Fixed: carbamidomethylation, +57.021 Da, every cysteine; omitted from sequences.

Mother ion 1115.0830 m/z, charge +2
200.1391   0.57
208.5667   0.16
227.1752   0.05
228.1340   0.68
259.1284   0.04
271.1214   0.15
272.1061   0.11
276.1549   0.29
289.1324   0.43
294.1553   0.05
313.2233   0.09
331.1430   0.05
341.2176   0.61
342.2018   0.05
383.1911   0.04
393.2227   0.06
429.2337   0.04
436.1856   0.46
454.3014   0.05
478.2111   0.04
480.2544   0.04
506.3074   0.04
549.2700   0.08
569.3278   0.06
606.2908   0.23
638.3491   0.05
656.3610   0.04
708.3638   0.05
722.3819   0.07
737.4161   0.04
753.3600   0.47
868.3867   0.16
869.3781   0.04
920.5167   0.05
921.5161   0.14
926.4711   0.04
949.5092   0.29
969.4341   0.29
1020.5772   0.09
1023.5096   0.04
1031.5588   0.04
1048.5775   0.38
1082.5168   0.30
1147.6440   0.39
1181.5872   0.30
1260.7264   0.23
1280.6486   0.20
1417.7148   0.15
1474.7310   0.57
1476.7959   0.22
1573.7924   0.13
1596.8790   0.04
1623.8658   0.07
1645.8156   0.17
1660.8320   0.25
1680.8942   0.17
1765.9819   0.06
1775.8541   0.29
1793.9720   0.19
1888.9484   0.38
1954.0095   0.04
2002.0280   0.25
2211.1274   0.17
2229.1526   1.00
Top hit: NILLDSVGHVVLTDFGLCKE
Match confidence: confident, 99%
Other contenders: none
Formula: C99H161N25O31S; Taxon: Homo sapiens
Marked peaks: y2 (276.1549), y3 (436.1856), y4 (549.2700), y5 (606.2908), y6 (753.3600), y7 (868.3867), y8 (969.4341), y9 (1082.5168), y10 (1181.5872), y11 (1280.6486), y12 (1417.7148), y13 (1474.7310), y14 (1573.7924), y15 (1660.8320), y16 (1775.8541), y17 (1888.9484), y18 (2002.0280), b2 (228.1340), b3 (341.2176), b4 (454.3014), b5 (569.3278), b6 (656.3610), b9 (949.5092), b10 (1048.5775), b11 (1147.6440), b12 (1260.7264), b14 (1476.7959), b15 (1623.8658), b16 (1680.8942), b17 (1793.9720), b18 (1954.0095), y2-NH3 (259.1284), b6-H2O (638.3491), b7-H2O (737.4161), b10-NH3 (1031.5588), a2 (200.1391), a3 (313.2233), a9 (921.5161), a10 (1020.5772), a17 (1765.9819), prec (2229.1526), internal IL (227.1752), internal CK (289.1324), internal VGH (294.1553), internal GLC (331.1430), internal LLD (342.2018), internal VGHV (393.2227), internal LLDS (429.2337), internal FGLC (478.2111)

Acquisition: Taxon: Homo sapiens. Sample details: strain: HEK 293T cells (expression host); material: purified recombinant Sgk3 protein; extract: GluC digest. Protease: Glu-C. The instrument in this experiment was Q Exactive. The software merged each recognised isotope cluster into one peak at charge 1.